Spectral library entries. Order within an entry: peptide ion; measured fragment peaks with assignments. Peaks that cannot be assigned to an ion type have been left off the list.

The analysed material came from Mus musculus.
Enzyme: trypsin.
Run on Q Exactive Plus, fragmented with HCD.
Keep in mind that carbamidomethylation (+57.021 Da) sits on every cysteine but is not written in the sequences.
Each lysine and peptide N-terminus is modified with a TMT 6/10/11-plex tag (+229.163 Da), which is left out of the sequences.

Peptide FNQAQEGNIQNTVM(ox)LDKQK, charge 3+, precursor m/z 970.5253
101.071 57 Imm-Q
198.087 46 NT-H2O internal
216.098 46 NT internal
230.169 999 whole tag
243.108 102 NQ internal
258.108 52 QE internal
301.113 55 EGN internal
349.242 123 a1
376.274 257 y1
377.237 198 b1
431.298 761 y3++
463.285 48 a2
488.812 52 y4++
491.280 215 b2
504.333 166 y2
545.357 61 y5++
591.344 130 a3
619.337 339 b3
662.379 74 a4
690.375 352 b4
790.442 60 a5
818.431 319 b5
861.589 249 y3
947.475 221 b6
949.193 648 precursor-CH4SO+++
964.853 87 precursor-NH3+++
976.614 131 y4
1004.497 95 b7
1089.699 95 y5
1090.551 52 a8
1118.539 306 b8
1172.738 247 y6-CH4SO
1231.626 151 b9
1271.807 83 y7-CH4SO
1359.686 69 b10
1486.896 46 y9-CH4SO
1487.894 57 y9-CH4SO isotope
Est. probability: 99%